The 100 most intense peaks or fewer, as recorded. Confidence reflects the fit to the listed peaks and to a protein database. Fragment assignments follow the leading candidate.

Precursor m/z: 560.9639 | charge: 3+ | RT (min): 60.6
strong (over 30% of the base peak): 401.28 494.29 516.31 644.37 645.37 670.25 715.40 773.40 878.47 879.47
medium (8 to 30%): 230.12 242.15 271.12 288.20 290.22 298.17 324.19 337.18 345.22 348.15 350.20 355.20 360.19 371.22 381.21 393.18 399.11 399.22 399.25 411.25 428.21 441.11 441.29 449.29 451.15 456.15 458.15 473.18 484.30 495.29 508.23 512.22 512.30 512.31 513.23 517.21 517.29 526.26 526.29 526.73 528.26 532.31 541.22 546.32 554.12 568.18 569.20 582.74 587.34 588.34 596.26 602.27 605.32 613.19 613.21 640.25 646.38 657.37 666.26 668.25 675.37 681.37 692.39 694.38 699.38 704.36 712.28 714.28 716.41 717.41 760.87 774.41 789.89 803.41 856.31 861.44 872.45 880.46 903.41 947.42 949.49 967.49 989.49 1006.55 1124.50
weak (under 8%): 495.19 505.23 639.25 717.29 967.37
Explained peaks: 288.20 [y(2)+ +IR]; 401.28 [y(3)+ +L]; 516.31 [y(4)+ +D]; 644.37 [y(5)+ +Q]; 715.40 [y(6)+ +A]; 878.47 [y(7)+ +Y]; 1006.55 [y(8)+ +Q]; 298.17 [b(3)+ +PSI]; 411.25 [b(4)+ +L]; 512.31 [b(5)+ +T]; 675.37 [b(6)+ +Y]; 803.41 [b(7)+ +Q]; 861.44 [y(7)-NH3+]; 989.49 [y(8)-NH3+]; 494.29 [b(5)-H2O+]; 657.37 [b(6)-H2O+]; 393.18 [int TYQ]; 428.21 [int AQDL]; 495.29 [b(5)-H2O+ iso1]; 645.37 [y(5)+ iso1]; 879.47 [y(7)+ iso1]
Peptide call: PSILTYQYAQDLIR, high, 99%
Modifications: none
Calculated mass: 1679.8883 Da
Share of listed intensity explained: 42%
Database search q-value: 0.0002

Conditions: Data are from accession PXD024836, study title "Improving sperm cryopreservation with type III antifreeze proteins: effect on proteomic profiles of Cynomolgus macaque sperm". Sample details: organism: Macaca fascicularis; material: sperm. Digested with trypsin. The instrument used was timsTOF Pro.